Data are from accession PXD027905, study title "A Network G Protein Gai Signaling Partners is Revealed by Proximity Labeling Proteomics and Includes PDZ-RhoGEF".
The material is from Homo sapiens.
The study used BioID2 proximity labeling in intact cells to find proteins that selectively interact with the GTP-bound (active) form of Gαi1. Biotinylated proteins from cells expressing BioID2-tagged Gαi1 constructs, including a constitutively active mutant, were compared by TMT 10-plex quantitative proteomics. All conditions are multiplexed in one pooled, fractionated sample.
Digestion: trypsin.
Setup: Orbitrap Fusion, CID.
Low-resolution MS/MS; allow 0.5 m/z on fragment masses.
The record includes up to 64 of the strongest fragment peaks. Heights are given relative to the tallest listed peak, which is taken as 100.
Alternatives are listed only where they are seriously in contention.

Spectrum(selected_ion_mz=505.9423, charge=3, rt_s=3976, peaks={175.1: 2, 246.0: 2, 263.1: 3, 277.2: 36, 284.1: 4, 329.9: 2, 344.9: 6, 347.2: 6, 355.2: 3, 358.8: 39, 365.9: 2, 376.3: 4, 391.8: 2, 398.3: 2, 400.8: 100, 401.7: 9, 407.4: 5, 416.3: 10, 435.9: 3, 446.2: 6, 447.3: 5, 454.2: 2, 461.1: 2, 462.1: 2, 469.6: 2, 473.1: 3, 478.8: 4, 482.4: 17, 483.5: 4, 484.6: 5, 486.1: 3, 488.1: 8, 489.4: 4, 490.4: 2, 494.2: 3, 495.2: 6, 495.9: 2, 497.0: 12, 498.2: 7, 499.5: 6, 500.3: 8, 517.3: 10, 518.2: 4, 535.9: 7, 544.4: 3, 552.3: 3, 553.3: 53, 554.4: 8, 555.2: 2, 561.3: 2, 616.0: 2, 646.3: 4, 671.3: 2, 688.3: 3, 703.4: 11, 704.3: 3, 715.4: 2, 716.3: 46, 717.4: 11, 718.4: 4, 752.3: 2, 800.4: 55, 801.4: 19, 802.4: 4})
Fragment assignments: 400.8 is y8++, 800.4 is y8, 553.3 is b3, 716.3 is b4, 358.8 is b4++, 277.2 is b3++, 801.4 is y8 isotope, 482.4 is y9++, 717.4 is b4 isotope, 703.4 is y7, 416.3 is b2, 517.3 is y5, 554.4 is b3 isotope, 535.9 is b8++, 347.2 is y3, 446.2 is y4, 646.3 is y6, 518.2 is y5 isotope, 704.3 is y7 isotope, 435.9 is b6++
Top hit: [TMT6plex]-SVHYPGEAVATR
Assignment confidence: 99%
Modified residues: a TMT 6/10/11-plex tag on the N-terminus
Elemental formula: C64[13C]4H107N18[15N]O20
Precursor mass error: +0.4 ppm
Share of listed intensity explained: 74%
Cleavages seen: 8 of 11
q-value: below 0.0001
From protein: Glutamine--fructose-6-phosphate aminotransferase [isomerizing] 2 (GFPT2, O94808)
Position in protein: 188-199
Order taken from the database: S1-V2, A10-R12